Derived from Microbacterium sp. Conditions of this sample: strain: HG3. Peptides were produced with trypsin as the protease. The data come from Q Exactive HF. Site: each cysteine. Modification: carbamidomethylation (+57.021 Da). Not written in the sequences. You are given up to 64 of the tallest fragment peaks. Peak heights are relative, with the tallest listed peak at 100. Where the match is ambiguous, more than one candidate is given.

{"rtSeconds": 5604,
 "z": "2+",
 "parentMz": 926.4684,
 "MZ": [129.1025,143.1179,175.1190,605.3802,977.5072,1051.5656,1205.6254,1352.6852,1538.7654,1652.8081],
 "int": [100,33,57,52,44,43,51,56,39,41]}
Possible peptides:
#1 KAGGWFDIQEDGILFR: 90%
Modified residues: none; Theoretical neutral mass: 1850.9315 Da; Bond coverage: 7 of 15; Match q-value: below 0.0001; From protein: UDP-N-acetylglucosamine 1-carboxyvinyltransferase (murA, A0ACD4B1I0); Location: 291-306; Measured neutral mass: 1850.922 Da
Labelled peaks: 175.1190 y1 | 1352.6852 y11 | 605.3802 y5 | 1205.6254 y10 | 977.5072 y8 | 1652.8081 y14 | 1538.7654 y12